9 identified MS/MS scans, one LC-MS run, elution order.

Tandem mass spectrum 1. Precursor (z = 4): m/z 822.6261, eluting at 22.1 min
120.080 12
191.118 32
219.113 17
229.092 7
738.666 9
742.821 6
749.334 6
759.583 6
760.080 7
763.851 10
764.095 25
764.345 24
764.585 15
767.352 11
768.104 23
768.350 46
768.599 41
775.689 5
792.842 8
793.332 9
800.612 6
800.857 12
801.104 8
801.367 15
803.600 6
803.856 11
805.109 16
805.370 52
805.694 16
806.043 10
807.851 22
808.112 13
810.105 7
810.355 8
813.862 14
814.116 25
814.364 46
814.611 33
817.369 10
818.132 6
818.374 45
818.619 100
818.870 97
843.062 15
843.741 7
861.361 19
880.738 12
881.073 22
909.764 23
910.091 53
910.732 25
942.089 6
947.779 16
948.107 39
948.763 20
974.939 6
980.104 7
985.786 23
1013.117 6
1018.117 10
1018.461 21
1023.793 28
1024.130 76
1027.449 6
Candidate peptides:
* AFNNNSNLAQHQKVHTGERPFEC[Carbamidomethyl]SEC[Carbamidomethyl]GR [0.90]
Cleavages seen: 9 of 27
Ion assignments: [(120.080, "Imm-F"), (191.118, "a2"), (219.113, "b2"), (738.666, "y18+++"), (768.104, "y26++++"), (768.350, "y26++++ 13C"), (768.599, "y26++++ 13C2"), (792.842, "y13++"), (818.132, "precursor-H2O++++"), (818.374, "precursor-NH3++++"), (818.619, "precursor-NH3++++ 13C"), (818.870, "precursor-NH3++++ 13C2"), (861.361, "y14++"), (880.738, "y22+++"), (881.073, "y22+++ 13C"), (909.764, "y23+++"), (910.091, "y23+++ 13C"), (947.779, "y24+++"), (948.107, "y24+++ 13C"), (974.939, "y16++"), (985.786, "y25+++"), (1023.793, "y26+++"), (1024.130, "y26+++ 13C")]

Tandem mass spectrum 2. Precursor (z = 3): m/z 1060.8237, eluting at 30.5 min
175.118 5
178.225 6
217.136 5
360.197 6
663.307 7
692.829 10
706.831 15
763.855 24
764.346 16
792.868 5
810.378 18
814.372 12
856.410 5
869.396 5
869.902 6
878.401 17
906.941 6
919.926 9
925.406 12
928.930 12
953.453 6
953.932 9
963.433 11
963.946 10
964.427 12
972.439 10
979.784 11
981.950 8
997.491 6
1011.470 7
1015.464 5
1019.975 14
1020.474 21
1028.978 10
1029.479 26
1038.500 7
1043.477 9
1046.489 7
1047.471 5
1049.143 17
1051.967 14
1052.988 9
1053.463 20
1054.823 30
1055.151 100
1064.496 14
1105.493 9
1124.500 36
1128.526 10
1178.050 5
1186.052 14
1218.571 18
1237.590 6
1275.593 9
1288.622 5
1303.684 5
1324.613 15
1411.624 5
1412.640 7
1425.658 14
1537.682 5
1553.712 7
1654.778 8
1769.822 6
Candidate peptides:
* MLSNC[Carbamidomethyl]RQNTLGHNTQTSIAQDFSSEQGR [0.99]
Cleavages seen: 16 of 27
Ion assignments: [(175.118, "y1"), (217.136, "a2"), (360.197, "y3"), (663.307, "y6"), (706.831, "b12++"), (763.855, "b13++"), (810.378, "y7"), (814.372, "b14++"), (869.396, "b15-H2O++"), (869.902, "b15-NH3++"), (878.401, "b15++"), (919.926, "b16-H2O++"), (925.406, "y8"), (928.930, "b16++"), (953.453, "y17++"), (963.433, "b17-H2O++"), (963.946, "b17-NH3++"), (972.439, "b17++"), (981.950, "y18++"), (1019.975, "b18-H2O++"), (1020.474, "b18-NH3++"), (1028.978, "b18++"), (1029.479, "y19-H2O++"), (1038.500, "y19++"), (1053.463, "y9"), (1054.823, "precursor-H2O+++"), (1055.151, "precursor-NH3+++"), (1064.496, "b19++"), (1105.493, "b9"), (1124.500, "y10"), (1128.526, "b20++"), (1186.052, "b21++"), (1218.571, "b10"), (1237.590, "y11"), (1275.593, "b11"), (1324.613, "y12"), (1412.640, "b12"), (1425.658, "y13"), (1553.712, "y14"), (1654.778, "y15")]

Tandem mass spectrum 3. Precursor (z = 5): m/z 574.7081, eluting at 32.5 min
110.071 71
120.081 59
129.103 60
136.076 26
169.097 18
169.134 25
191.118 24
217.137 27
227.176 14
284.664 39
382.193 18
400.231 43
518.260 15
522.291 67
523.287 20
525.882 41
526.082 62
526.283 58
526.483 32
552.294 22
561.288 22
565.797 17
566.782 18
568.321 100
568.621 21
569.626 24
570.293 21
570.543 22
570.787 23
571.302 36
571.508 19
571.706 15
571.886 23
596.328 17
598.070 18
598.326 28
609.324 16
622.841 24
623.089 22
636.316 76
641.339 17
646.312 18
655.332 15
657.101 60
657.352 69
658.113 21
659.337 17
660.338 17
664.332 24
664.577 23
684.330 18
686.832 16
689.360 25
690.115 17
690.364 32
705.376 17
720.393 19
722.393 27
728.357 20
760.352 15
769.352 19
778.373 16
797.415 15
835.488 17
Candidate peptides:
* LMHVGALLKPEEHSHFPAAVHPAPGAR [0.90]
Cleavages seen: 10 of 26
Ion assignments: [(110.071, "Imm-H"), (120.081, "Imm-F"), (217.137, "a2"), (284.664, "y6++"), (382.193, "b3"), (400.231, "y4"), (522.291, "y11++"), (525.882, "y25^5"), (526.082, "y25^5 13C"), (526.283, "y25^5 13C2"), (526.483, "y25^5 13C3"), (568.321, "y6"), (571.302, "precursor-NH3^5"), (571.508, "precursor-NH3^5 13C"), (571.706, "precursor-NH3^5 13C2"), (609.324, "b6"), (636.316, "y18+++"), (689.360, "b19+++"), (705.376, "y7"), (835.488, "b8")]

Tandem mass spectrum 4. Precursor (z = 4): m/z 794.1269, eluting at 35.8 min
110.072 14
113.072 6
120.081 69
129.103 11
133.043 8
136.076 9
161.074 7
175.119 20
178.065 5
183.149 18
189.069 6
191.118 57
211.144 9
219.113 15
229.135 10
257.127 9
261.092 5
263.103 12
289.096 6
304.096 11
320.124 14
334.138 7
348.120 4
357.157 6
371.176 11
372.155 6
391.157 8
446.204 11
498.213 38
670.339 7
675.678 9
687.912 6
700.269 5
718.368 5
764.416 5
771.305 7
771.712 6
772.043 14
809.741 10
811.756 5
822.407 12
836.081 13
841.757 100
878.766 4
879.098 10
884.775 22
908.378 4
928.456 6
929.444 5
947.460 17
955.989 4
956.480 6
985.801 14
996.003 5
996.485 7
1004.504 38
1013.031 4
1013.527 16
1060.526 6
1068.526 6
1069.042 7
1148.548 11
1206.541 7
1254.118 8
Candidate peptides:
* AFDGMEPLC[Carbamidomethyl]QPGARPALRGLQHASDC[Carbamidomethyl]YR [0.99]
Cleavages seen: 15 of 27
Ion assignments: [(110.072, "Imm-H"), (120.081, "Imm-F"), (133.043, "Imm-C(cam)"), (136.076, "Imm-Y"), (161.074, "int GM-CO"), (175.119, "y1"), (183.149, "int PL-CO"), (189.069, "int GM"), (191.118, "a2"), (211.144, "int PL"), (219.113, "b2"), (261.092, "int ME"), (263.103, "int FD"), (289.096, "int C[Carbamidomethyl]Q"), (304.096, "int DGM"), (320.124, "int FDG"), (334.138, "b3"), (371.176, "int PLC[Carbamidomethyl]"), (391.157, "b4"), (498.213, "y3"), (675.678, "y18+++"), (700.269, "y5"), (718.368, "y19+++"), (771.305, "y6"), (771.712, "y20+++"), (772.043, "y20+++ 13C"), (822.407, "y14++"), (841.757, "y22+++"), (884.775, "y23+++"), (908.378, "y7"), (928.456, "y24+++"), (947.460, "y25+++"), (955.989, "y17-NH3++"), (985.801, "y26+++"), (1004.504, "y18-NH3++"), (1013.031, "y18++"), (1060.526, "b20-H2O++"), (1068.526, "y19-NH3++"), (1148.548, "y20-NH3++"), (1206.541, "y10")]

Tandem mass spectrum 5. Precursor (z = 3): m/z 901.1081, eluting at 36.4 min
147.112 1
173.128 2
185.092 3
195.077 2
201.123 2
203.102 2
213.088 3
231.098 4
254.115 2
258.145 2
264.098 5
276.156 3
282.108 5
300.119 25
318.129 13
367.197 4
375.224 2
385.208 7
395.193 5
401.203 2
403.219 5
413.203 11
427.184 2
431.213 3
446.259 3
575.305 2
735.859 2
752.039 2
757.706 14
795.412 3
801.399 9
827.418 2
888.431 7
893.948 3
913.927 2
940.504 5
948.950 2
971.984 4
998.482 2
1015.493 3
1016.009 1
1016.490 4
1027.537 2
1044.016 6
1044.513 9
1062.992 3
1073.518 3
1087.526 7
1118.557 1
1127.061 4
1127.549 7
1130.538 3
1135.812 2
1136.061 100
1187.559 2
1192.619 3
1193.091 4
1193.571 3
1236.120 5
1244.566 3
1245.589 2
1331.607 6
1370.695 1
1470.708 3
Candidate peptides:
* ETSLPSGSGVRWISGGGGGASPEEAVEK [0.99]
Cleavages seen: 21 of 27
Ion assignments: [(147.112, "y1"), (173.128, "int SL-CO"), (185.092, "int PS"), (201.123, "int SL"), (203.102, "a2"), (213.088, "b2-H2O"), (231.098, "b2"), (258.145, "y2-H2O"), (276.156, "y2"), (300.119, "b3-H2O"), (318.129, "b3"), (375.224, "y3"), (385.208, "int SLPS"), (401.203, "y7++"), (403.219, "a4"), (413.203, "b4-H2O"), (427.184, "int PEEA"), (431.213, "b4"), (446.259, "y4"), (575.305, "y5"), (801.399, "y7"), (888.431, "y8"), (893.948, "y18++"), (971.984, "y20++"), (998.482, "y10-H2O"), (1015.493, "y21++"), (1016.490, "y10"), (1044.016, "y22++"), (1044.513, "y22++ 13C"), (1073.518, "y11"), (1087.526, "y23++"), (1127.061, "y24-H2O++"), (1127.549, "y24-NH3++"), (1130.538, "y12"), (1136.061, "y24++"), (1187.559, "y13"), (1192.619, "y25++"), (1236.120, "y26++"), (1244.566, "y14"), (1331.607, "y15"), (1370.695, "b13")]

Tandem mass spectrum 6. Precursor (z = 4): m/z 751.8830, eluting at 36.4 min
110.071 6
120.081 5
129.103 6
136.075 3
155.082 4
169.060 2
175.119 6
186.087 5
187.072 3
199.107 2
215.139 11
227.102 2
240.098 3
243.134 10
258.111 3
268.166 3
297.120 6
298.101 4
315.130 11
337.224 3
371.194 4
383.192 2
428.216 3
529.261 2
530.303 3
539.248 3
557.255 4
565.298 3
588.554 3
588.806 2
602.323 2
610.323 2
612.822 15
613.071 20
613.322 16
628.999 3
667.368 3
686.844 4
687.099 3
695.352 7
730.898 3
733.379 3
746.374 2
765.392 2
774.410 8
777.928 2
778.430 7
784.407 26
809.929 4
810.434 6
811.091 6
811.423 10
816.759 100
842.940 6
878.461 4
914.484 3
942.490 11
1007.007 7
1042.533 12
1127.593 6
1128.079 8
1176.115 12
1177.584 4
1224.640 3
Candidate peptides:
* LEQGEPPGIAEGAAHSQIC[Carbamidomethyl]PGFVIQSRR [0.99]
Cleavages seen: 16 of 27
Ion assignments: [(110.071, "Imm-H"), (120.081, "Imm-F"), (155.082, "int PG"), (169.060, "int GE-H2O"), (175.119, "y1"), (186.087, "int QG"), (187.072, "int GE"), (199.107, "int EP-CO"), (215.139, "a2"), (227.102, "int EP"), (240.098, "int EQ-H2O"), (243.134, "b2"), (258.111, "int EQ"), (268.166, "int PGI"), (297.120, "int EQG-H2O"), (315.130, "int EQG"), (371.194, "b3"), (428.216, "b4"), (529.261, "a5"), (530.303, "y9++"), (539.248, "b5-H2O"), (557.255, "b5"), (565.298, "int PPGIAE"), (610.323, "y10++"), (695.352, "y19+++"), (730.898, "y12++"), (774.410, "y13++"), (784.407, "y22+++"), (816.759, "y23+++"), (842.940, "y14++"), (878.461, "y15++"), (942.490, "y17++"), (1007.007, "y18++"), (1042.533, "y19++"), (1127.593, "y21++"), (1176.115, "y22++"), (1224.640, "y23++")]

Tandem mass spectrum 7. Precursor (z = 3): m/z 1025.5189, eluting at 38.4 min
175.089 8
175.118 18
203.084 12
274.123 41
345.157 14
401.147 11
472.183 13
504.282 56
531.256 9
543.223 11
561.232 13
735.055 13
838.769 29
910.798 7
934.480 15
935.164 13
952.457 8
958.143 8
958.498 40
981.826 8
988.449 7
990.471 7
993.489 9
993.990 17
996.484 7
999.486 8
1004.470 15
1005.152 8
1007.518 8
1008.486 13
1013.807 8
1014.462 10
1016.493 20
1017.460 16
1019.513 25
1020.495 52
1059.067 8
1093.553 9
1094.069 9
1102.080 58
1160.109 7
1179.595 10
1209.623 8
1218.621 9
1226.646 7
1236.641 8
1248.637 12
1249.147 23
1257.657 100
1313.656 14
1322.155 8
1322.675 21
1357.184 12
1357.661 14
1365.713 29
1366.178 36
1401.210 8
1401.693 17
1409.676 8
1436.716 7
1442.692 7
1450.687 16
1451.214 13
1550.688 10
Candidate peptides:
* MAAASEPVDSGALWGLERPEPPPTRFHR [0.90]
Cleavages seen: 9 of 27
Ion assignments: [(175.089, "a2"), (175.118, "y1"), (203.084, "b2"), (274.123, "b3"), (345.157, "b4"), (504.282, "y8++"), (543.223, "b6-H2O"), (561.232, "b6"), (934.480, "y25+++"), (981.826, "y27+++"), (1019.513, "precursor-H2O+++"), (1093.553, "y19-NH3++"), (1102.080, "y19++"), (1248.637, "y22-H2O++"), (1249.147, "y22-NH3++"), (1257.657, "y22++"), (1313.656, "y23-NH3++"), (1322.155, "y23++"), (1357.184, "y24-NH3++"), (1365.713, "y24++"), (1401.210, "y25++"), (1436.716, "y26++"), (1450.687, "b27++")]

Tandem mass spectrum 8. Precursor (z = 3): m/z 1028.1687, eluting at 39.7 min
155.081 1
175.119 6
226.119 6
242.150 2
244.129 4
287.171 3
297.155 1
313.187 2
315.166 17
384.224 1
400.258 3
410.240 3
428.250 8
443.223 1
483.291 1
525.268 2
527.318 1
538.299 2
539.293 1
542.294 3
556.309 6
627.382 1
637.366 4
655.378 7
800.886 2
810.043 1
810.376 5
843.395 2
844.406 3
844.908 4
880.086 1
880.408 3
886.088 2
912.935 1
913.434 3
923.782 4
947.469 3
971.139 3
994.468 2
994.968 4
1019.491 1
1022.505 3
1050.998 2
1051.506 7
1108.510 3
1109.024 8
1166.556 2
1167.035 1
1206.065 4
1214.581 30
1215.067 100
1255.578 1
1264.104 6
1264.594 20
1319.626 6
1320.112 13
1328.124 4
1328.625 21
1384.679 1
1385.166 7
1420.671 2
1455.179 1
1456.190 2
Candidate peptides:
* ATAAIQVPDDIYHSPSWEARESALSPDR [0.90]
Cleavages seen: 10 of 27
Ion assignments: [(155.081, "b2-H2O"), (175.119, "y1"), (226.119, "b3-H2O"), (244.129, "b3"), (287.171, "a4"), (297.155, "b4-H2O"), (313.187, "int AIQ"), (315.166, "b4"), (384.224, "int AAIQ"), (400.258, "a5"), (410.240, "b5-H2O"), (428.250, "b5"), (538.299, "b6-H2O"), (556.309, "b6"), (627.382, "a7"), (637.366, "b7-H2O"), (655.378, "b7"), (800.886, "y14++"), (844.406, "y15++"), (844.908, "y15++ 13C"), (912.935, "y16++"), (913.434, "y16++ 13C"), (994.468, "y17++"), (994.968, "y17++ 13C"), (1255.578, "y22-NH3++"), (1264.104, "y22++"), (1328.124, "y23++"), (1384.679, "y24++")]

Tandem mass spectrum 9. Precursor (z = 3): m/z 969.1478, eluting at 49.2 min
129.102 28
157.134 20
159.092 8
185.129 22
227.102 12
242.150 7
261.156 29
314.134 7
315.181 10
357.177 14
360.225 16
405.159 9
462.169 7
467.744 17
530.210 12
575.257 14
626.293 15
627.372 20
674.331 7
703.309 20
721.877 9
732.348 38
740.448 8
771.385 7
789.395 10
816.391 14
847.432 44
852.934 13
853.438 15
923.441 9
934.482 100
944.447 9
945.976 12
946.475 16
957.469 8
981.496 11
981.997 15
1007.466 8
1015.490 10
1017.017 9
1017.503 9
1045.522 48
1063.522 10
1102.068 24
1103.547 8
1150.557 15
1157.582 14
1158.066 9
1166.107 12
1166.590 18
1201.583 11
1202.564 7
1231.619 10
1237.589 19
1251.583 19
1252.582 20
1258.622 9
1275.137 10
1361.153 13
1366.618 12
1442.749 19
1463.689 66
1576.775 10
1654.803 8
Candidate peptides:
* LAGDSMQLGAAWKLPESSEPGC[Carbamidomethyl]FLVGGK [0.99]
Cleavages seen: 20 of 27
Ion assignments: [(129.102, "y1-H2O"), (157.134, "a2"), (159.092, "Imm-W"), (185.129, "b2"), (227.102, "int PE"), (242.150, "b3"), (261.156, "y3"), (314.134, "int PES"), (315.181, "int WK"), (357.177, "b4"), (360.225, "y4"), (462.169, "int DSMQ"), (467.744, "y9++"), (530.210, "int PESSE"), (575.257, "b6"), (674.331, "int PGC[Carbamidomethyl]FLV"), (703.309, "b7"), (721.877, "b14++"), (732.348, "y14++"), (816.391, "b8"), (852.934, "y16++"), (853.438, "y16++ 13C"), (934.482, "y9"), (944.447, "b10"), (945.976, "y17++"), (946.475, "y17++ 13C"), (981.496, "y18++"), (981.997, "y18++ 13C"), (1015.490, "b11"), (1017.017, "y19++"), (1045.522, "y20++"), (1063.522, "y10"), (1102.068, "y21++"), (1150.557, "y11"), (1157.582, "y22-NH3++"), (1166.107, "y22++"), (1201.583, "b12"), (1231.619, "y23++"), (1237.589, "y12"), (1275.137, "y24++"), (1361.153, "y26++"), (1366.618, "y13"), (1442.749, "b14"), (1463.689, "y14"), (1576.775, "y15")]

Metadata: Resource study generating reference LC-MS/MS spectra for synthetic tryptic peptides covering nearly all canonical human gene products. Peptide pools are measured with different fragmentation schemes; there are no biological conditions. Conditions of this sample: run type: standard. Dissociation method: HCD. The peptides are synthetic standards.